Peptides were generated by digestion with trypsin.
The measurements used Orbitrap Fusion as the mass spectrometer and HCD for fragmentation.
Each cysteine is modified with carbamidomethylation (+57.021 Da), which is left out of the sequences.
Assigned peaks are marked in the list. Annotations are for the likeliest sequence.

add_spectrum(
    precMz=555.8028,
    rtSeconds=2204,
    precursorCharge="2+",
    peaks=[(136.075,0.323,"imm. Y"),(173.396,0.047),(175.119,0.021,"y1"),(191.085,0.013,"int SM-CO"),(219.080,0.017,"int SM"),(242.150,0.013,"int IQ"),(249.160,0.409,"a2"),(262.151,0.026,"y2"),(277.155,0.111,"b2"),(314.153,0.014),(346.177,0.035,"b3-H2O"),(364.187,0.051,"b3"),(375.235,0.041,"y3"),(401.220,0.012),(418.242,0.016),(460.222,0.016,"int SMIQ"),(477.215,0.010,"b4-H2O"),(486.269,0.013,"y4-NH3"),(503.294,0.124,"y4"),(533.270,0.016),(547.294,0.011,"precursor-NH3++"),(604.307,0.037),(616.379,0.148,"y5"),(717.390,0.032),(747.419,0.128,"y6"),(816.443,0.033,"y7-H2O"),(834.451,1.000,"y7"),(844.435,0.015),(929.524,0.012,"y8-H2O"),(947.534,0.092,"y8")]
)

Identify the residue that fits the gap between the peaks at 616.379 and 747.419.
The gap is 131.040, which matches methionine (M), residue mass 131.040.

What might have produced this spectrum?
- YLSMIQISR (prob. 99%)
Apparently also in the isolation window: SSLSLM[Oxidation]QSVIADATAR (3+, m/z 555.95): y4 = 418.24, y5 = 533.27, y6 = 604.31, y7 = 717.39